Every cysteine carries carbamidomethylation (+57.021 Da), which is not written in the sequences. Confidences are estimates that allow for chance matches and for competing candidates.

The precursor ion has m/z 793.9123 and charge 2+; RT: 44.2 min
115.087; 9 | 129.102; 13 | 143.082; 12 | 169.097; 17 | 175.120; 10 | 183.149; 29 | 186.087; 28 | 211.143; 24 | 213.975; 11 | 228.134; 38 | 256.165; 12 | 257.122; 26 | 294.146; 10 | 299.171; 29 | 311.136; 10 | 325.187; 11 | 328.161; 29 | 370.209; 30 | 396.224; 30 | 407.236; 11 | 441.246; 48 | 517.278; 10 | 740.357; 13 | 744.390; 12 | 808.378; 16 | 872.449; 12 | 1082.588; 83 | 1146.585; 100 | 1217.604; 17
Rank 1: AALNAPIQGSAADIM(+15.99)K (90%)
Precursor error: -2.1 ppm | Backbone bonds with an ion: 7 of 15 | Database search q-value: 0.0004 | Neutral mass: 1585.810 Da | Residues the ladder does not order: P6-Q8, G9-D13, M15-K16
Interpreted peaks: y2 (294.146); y3 (407.236); y8 (808.378); y11 (1146.585); y12 (1217.604); b2 (143.082); b3 (256.165); b4 (370.209); b5 (441.246); y1-H2O (129.102); y8-CH4SO (744.390); y9-CH4SO (872.449); y11-CH4SO (1082.588); a2 (115.087); ALN internal (299.171); LNAP internal (396.224)

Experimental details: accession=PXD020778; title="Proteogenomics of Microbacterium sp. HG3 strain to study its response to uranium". The sample material stems from Microbacterium sp. Recorded for this sample: strain: HG3. Digestion: trypsin. Instrument | Q Exactive HF.